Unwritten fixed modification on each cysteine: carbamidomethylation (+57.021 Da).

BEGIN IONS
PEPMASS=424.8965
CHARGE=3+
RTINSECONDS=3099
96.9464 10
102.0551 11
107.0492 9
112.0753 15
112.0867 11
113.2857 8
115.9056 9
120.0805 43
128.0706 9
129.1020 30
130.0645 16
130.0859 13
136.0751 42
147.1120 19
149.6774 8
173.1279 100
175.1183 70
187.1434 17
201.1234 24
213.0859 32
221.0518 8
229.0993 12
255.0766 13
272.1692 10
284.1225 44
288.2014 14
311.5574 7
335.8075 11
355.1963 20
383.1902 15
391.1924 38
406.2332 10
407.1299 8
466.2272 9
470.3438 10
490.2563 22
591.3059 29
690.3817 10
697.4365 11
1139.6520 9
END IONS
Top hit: SLPDAVVTVTDR
Confidence in the match: confident, 99%
Also possible: none in contention
Molecular formula: C54H93N15O20
Monoisotopic mass: 1271.6721 Da
Cleavages seen: 6 of 11
Protein match: BolA-like protein (NITMOv2_4089, A0A0K2GHR8)
Taxon: Nitrospira moscoviensis
Observed mass: 1271.668 Da
Order not fixed by the main ion series: S1-L2, P3-V6, T10-D11
Ions assigned:
a2 173.13
y1 175.12
PDA internal 284.12
y3 391.19
y5 591.31
b2 201.12
y4 490.26
PDAV internal 383.19
R-17 immonium 112.09
y6 690.38
b5-18 466.23

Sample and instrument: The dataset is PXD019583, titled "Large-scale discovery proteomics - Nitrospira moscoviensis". The sample derives from Nitrospira moscoviensis. Peptides were generated by digestion with trypsin. The data come from Q Exactive.